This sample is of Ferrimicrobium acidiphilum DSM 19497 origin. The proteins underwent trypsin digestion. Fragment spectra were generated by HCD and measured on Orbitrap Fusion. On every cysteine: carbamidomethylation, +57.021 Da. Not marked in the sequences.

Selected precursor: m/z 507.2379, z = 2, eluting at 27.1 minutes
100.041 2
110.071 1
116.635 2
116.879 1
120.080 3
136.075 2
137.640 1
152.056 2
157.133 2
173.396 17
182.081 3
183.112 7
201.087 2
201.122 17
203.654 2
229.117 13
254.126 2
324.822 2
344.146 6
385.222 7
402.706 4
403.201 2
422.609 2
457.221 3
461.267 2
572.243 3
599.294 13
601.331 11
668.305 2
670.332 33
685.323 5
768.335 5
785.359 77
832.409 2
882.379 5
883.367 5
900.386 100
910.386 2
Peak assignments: 182.081 is y1 +Y; 599.294 is y4 +NRF; 670.332 is y5 +A; 785.359 is y6 +D; 900.386 is y7 +D; 229.117 is b2 +ID; 344.146 is b3 +D; 685.323 is b6 +ANR; 768.335 is y6-17; 882.379 is y7-18; 883.367 is y7-17; 668.305 is b6-17; 201.122 is a2; 120.080 is Imm-F; 136.075 is Imm-Y
Possible identities:
  IDDANRFY	0.99
Mods: none | Molecular formula: C45H64N12O15 | Backbone bonds with an ion: 6 of 7 | Neutral mass: 1012.461 Da | Termini: one end was not made by the enzyme